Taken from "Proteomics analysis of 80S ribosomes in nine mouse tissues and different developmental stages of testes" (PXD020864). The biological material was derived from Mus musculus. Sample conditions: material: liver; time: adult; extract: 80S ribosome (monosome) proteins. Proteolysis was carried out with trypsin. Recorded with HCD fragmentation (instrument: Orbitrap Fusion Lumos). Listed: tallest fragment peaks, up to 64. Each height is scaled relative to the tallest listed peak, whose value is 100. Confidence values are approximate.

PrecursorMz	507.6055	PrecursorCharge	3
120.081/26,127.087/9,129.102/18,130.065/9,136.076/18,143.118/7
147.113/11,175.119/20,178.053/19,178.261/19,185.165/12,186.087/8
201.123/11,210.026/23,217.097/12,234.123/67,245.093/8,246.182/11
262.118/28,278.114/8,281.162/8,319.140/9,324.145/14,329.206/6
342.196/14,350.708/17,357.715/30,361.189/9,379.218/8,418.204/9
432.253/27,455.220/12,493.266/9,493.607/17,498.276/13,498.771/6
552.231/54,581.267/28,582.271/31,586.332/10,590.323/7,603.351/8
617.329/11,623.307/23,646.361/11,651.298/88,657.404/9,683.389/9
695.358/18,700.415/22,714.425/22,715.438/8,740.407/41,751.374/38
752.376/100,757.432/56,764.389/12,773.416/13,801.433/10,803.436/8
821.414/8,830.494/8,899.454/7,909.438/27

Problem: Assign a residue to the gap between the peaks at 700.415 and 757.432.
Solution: It works out to 57.017, which fits glycine (G) (residue mass 57.021).

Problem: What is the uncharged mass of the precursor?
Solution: Evaluating 3 × (m/z − 1.00728) gives 1519.795 Da.

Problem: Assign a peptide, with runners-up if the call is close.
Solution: {"HWGGNVLGPK(+43.01)SVAR": "fairly high"}

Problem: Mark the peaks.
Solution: y1 175.119, b2 324.145, y6-17^2 342.196, y6^2 350.708, y7^2 379.218, y4 432.253, b5 552.231, y5-17 586.332, y5 603.351, a6 623.307, b6 651.298, y6-17 683.389, y6 700.415, y7-17 740.407, y7 757.432, b7 764.389

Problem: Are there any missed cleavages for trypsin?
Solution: No site was missed.